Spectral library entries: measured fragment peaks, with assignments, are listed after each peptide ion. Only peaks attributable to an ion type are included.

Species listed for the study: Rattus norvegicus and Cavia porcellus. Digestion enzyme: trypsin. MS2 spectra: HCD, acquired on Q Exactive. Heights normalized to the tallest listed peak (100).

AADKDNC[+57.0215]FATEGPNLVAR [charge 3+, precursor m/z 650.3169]
143.08	7	b2
155.08	6	int(GP)
158.09	5	y1-NH3
173.09	5	int(AT)
175.12	26	y1
187.07	6	int(AD)
203.10	5	int(TE-CO)
212.10	13	int(PN)
213.09	4	int(TE-H2O)
229.13	5	y2-NH3
230.08	11	int(DN)
231.10	6	int(TE)
244.13	6	int(DK)
246.16	15	y2
269.13	6	int(GPN)
325.19	9	int(PNL)
335.21	5	y6++
345.23	18	y3
359.16	4	int(DKD)
382.21	6	int(GPNL)
390.11	4	int(DNC[+57.0215])
422.16	14	int(NC[+57.0215]F)
458.31	16	y4
537.18	8	int(DNC[+57.0215]F)
555.33	8	y5-NH3
572.36	14	y5
615.28	6	b6
669.41	41	y6
709.41	12	y7-NH3
726.43	100	y7
758.28	5	b7-NH3
775.31	14	b7
837.47	10	y8-H2O
855.47	36	y8
956.52	41	y9
1009.55	9	y10-H2O
1027.56	26	y10
Estimated confidence: 0.99

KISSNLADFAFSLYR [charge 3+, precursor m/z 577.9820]
120.08	100	immonium F
136.08	41	immonium Y
157.13	20	int(LA-CO)
158.09	7	y1-NH3
173.13	34	int(IS-CO)
175.12	37	y1
183.11	6	int(IS-H2O)
185.13	9	int(LA)
201.13	16	int(IS)
202.08	6	int(SN)
207.11	7	int(FS-CO)
235.11	13	int(FS)
321.16	11	y2-NH3
334.14	6	int(ADF)
338.18	10	y2
402.20	6	int(ISSN)
451.27	9	y3
513.27	11	b5-NH3
521.28	7	y4-NH3
530.30	10	b5
538.30	31	y4
643.39	11	b6
685.37	34	y5
756.41	21	y6
829.45	20	b8
903.48	11	y7
1018.51	9	y8
Estimated confidence: 0.99

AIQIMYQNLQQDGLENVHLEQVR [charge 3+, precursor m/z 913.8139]
274.19	29	y2
313.19	100	b3
402.25	25	y3
426.27	23	b4
531.30	40	y4
644.38	43	y5
781.44	80	y6
824.42	22	y14-NH3++
880.52	22	y7
994.55	39	y8
1123.60	37	y9
1293.70	65	y11
1408.74	34	y12
1519.78	19	y13-NH3
1536.78	22	y13
Estimated confidence: 0.99